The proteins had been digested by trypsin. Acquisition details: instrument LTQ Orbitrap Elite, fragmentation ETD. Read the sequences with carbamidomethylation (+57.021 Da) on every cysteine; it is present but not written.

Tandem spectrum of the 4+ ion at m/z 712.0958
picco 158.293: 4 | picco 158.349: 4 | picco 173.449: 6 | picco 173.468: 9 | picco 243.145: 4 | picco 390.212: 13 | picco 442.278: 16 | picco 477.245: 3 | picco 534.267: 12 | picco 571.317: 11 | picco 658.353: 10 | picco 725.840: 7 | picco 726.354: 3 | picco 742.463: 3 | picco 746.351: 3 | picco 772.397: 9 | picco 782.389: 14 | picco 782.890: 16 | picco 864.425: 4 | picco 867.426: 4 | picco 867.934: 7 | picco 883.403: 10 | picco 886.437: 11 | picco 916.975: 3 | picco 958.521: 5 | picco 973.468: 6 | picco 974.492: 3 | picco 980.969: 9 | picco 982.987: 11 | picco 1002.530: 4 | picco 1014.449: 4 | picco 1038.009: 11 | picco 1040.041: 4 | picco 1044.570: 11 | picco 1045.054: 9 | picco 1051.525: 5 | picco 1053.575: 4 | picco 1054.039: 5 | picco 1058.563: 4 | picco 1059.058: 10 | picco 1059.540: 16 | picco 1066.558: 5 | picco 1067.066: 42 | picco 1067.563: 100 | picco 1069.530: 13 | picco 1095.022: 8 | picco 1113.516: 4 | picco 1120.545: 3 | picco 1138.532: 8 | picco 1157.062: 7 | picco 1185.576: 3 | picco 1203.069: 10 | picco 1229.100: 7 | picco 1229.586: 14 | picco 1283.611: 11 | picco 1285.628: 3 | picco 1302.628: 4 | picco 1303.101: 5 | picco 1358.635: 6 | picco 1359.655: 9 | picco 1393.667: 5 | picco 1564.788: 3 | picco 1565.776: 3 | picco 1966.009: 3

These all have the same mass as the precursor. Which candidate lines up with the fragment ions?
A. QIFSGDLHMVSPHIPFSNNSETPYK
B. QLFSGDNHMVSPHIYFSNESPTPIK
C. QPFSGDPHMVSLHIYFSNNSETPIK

QPFSGDPHMVSLHIYFSNNSETPIK, choice C. Matched c and z ion counts: 1 for A, 3 for B and 30 for C.

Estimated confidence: 99%
Fragment matches:
- 442.278: z4
- 571.317: z5 +E
- 658.353: z6 +S
- 772.397: z7 +N
- 886.437: z8 +N
- 973.468: z9 +S
- 1120.545: z10 +F
- 1283.611: z11 +Y
- 867.426: z15^2
- 916.975: z16^2 +V
- 1157.062: z20^2
- 1185.576: z21^2 +G
- 1229.100: z22^2 +S
- 1302.628: z23^2 +F
- 243.145: c2 +QP
- 390.212: c3 +F
- 477.245: c4 +S
- 534.267: c5 +G
- 746.351: c7 +DP
- 883.403: c8 +H
- 1014.449: c9 +M
- 1113.516: c10 +V
- 725.840: c13^2 +SLH
- 782.389: c14^2 +I
- 980.969: c17^2 +YFS
- 1038.009: c18^2 +N
- 1095.022: c19^2 +N
- 1138.532: c20^2 +S
- 1203.069: c21^2 +E
- 1358.635: c24^2 +TPI
- 782.890: c14^2 iso1
- 867.934: z15^2 iso1